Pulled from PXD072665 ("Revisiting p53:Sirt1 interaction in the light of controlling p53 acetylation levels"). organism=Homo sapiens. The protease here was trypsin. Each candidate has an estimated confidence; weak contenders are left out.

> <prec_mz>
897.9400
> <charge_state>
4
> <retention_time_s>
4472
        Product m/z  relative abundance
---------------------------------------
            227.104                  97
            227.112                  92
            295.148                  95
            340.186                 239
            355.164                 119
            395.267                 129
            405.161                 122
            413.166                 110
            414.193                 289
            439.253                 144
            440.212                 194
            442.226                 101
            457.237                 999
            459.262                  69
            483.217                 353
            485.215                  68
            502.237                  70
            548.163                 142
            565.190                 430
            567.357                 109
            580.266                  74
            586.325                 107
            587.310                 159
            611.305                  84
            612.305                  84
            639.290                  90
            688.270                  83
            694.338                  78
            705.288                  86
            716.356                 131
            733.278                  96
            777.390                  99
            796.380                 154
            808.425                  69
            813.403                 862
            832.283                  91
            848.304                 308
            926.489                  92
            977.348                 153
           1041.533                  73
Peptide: C(+57.02)PRC(+47.98)PADEPLAIMKPEIVFFGENLPEQFHR
How sure: weak
Annotation: 587.310: y4, 716.356: y5 +E, 813.403: y6 +P, 926.489: y7 +L, 414.193: b3 +C(+57.02)PR, 565.190: b4 +C(+47.98), 733.278: b6 +PA, 848.304: b7 +D, 977.348: b8 +E, 442.226: y3-NH3, 796.380: y6-NH3, 548.163: b4-NH3, 705.288: a6, 227.104: EP internal, 295.148: FF internal, 340.186: EPL internal, 355.164: PEQ internal, 395.267: PLAI internal, 413.166: PADE internal, 586.325: PEIVF internal, 639.290: PEQFH internal, 688.270: PRC(+47.98)PAD internal